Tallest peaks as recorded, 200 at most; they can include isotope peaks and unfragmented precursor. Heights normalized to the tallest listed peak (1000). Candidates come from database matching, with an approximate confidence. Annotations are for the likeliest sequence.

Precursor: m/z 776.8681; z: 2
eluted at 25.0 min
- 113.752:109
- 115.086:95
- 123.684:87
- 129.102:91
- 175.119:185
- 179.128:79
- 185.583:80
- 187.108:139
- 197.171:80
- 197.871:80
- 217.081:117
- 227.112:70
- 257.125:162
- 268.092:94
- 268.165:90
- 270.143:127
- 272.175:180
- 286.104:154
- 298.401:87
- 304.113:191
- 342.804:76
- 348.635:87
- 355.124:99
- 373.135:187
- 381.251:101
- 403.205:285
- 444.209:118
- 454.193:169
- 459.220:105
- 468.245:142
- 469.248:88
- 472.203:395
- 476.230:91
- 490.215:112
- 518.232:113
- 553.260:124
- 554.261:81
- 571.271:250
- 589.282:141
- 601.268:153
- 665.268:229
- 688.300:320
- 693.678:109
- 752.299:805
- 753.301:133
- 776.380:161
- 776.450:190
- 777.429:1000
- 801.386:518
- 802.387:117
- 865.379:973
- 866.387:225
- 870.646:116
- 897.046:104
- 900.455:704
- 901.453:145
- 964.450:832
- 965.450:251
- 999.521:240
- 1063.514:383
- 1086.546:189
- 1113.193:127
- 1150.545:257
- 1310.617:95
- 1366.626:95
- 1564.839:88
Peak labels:
175.119  y(1)
187.108  b(2)
217.081  int. DT
286.104  int. SDT-H2O
304.113  int. SDT
403.205  y(3)
472.203  b(5)-H2O
490.215  b(5)
518.232  y(4)
571.271  b(6)-H2O
589.282  b(6)
601.268  y(5)-CH4SO
665.268  y(5)
688.300  y(6)-CH4SO
752.299  y(6)
753.301  y(6) isotope
801.386  y(7)-CH4SO
802.387  y(7)-CH4SO isotope
865.379  y(7)
866.387  y(7) isotope
900.455  y(8)-CH4SO
901.453  y(8)-CH4SO isotope
964.450  y(8)
965.450  y(8) isotope
999.521  y(9)-CH4SO
1063.514  y(9)
1366.626  y(12)
Top candidate: VSDTSVVLSM[+15.9949]DNNR
Conf.: confident, 99%
PTMs: oxidation on M10 | Mass error: +1.1 ppm | Bonds covered: 9 of 13

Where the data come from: Peptides were generated by digestion with trypsin. Note that the instrument was Q Exactive HF-X.